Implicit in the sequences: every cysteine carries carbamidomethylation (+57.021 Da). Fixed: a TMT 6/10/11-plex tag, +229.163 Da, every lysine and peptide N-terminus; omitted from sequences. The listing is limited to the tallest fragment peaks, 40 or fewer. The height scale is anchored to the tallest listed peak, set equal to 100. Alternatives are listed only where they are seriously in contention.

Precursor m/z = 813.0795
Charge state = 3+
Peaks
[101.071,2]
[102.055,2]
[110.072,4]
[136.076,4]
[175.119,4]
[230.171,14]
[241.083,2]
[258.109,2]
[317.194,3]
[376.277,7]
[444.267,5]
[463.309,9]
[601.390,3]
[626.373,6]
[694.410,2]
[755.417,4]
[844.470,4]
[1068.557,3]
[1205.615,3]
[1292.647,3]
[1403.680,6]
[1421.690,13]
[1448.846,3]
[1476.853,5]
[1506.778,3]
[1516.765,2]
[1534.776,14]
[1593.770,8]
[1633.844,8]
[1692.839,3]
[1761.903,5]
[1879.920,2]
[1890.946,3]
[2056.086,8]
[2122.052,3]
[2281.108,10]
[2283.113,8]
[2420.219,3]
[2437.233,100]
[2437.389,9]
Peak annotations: 175.119 [y1 +R] | 317.194 [y3 +AA] | 844.470 [y7] | 1593.770 [b10] | 1692.839 [b11 +V] | 2437.233 [precursor] | 102.055 [imm(E)] | 230.171 [cleaved tag]
ID: GTEMCPKSEDVWLEAAR [90%]
Modifications: only the fixed ones
Monoisotopic mass: 2436.2183 Da
Mass error: -0.7 ppm
Bond coverage: 4 of 16
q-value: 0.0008
Protein's organism: Homo sapiens
Observed mass: 2436.217 Da
Residues the ladder does not order: G1-D10, W12-E14

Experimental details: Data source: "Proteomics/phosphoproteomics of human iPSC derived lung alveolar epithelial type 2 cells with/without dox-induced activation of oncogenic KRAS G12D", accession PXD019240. Origin (species): Homo sapiens. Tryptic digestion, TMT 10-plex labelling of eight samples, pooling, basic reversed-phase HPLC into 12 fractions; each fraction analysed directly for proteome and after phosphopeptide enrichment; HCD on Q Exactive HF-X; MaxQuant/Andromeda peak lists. Recorded for this sample: strain: iPSC line with NKX2-1 GFP and SFTPC tdTomato reporters; material: iPSC-derived alveolar epithelial type 2 cells; genotype: doxycycline-inducible KRAS G12D in AAVS1; extract: whole proteome; tmt mix: doxycycline vs vehicle. Enzyme: trypsin. Instrument | Q Exactive HF-X. Fragment peaks have been charge-reduced to 1+ wherever their charge could be determined.